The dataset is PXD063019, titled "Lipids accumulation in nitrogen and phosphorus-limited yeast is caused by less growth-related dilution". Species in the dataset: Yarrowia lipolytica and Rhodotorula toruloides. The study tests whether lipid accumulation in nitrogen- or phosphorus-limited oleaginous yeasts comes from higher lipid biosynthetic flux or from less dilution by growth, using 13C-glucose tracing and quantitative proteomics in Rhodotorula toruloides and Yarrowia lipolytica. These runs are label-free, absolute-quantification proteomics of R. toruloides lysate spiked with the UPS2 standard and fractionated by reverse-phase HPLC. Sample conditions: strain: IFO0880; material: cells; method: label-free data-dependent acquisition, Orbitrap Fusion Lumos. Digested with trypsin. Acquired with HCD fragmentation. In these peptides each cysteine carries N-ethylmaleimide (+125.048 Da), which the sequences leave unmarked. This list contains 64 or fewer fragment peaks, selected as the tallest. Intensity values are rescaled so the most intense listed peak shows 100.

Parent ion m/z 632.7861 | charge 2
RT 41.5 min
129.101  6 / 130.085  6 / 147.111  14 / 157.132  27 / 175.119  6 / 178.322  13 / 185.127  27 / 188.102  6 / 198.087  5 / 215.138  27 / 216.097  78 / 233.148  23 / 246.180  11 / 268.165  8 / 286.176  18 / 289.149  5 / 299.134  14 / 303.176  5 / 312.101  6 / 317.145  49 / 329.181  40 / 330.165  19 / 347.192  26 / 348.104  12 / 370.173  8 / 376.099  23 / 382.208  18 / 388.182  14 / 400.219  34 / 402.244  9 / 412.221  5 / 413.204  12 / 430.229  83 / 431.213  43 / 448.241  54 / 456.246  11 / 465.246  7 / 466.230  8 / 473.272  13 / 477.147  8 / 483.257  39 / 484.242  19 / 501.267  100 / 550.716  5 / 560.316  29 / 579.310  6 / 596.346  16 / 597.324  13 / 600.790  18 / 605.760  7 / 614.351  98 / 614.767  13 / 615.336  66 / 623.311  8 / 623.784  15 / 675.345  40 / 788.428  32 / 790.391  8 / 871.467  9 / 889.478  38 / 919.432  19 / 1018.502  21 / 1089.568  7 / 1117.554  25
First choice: M[Oxidation]CTLDGTVQR [very high, 99%]
Modifications: oxidation on M1
Elemental formula: C50H85N15O19S2
Intensity explained: 17%
Bond coverage: 7 of 9
Residues the ladder does not order: M1-C2, G6-T7
Marked peaks:
m/z 175.12: y1+
m/z 303.18: y2+
m/z 312.10: b2-CH4SO+
m/z 348.10: a2+
m/z 376.10: b2+
m/z 402.24: y3+
m/z 477.15: b3+
m/z 560.32: y5+
m/z 600.79: precursor-CH4SO++
m/z 623.78: precursor-H2O++
m/z 675.35: y6+
m/z 788.43: y7+
m/z 871.47: y8-H2O+
m/z 889.48: y8+